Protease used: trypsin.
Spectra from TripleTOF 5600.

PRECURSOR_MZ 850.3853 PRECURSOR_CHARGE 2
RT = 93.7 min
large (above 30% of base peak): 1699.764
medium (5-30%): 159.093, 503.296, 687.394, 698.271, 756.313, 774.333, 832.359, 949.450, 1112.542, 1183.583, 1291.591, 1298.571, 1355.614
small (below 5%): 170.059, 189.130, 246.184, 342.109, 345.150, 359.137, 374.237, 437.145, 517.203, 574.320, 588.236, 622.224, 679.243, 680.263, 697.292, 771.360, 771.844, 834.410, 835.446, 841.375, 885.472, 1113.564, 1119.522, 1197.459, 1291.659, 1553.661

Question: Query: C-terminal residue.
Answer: Lysine, K.

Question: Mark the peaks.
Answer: 159.093 = immonium W, 246.184 = y2, 345.150 = b3, 359.137 = int(WGD), 374.237 = y3, 517.203 = b5, 574.320 = y5, 588.236 = b6, 687.394 = y6, 771.360 = y13^2+, 841.375 = parent-18^2+, 885.472 = y8-64, 949.450 = y8, 1112.542 = y9, 1183.583 = y10, 1298.571 = y11, 1355.614 = y12, 1553.661 = b14, 1699.764 = parent

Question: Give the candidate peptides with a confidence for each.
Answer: SAWGDAYDM[Oxidation]LAEQVK, 99%

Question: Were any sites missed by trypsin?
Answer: None present.

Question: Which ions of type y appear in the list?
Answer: y2, y3, y5, y6, y8, y9, y10, y11, y12 and y13.

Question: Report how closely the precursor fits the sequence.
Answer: Taking 850.3852 as the calculated m/z, the error equals +0.1 ppm.

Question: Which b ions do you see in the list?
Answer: b3, b5, b6 and b14.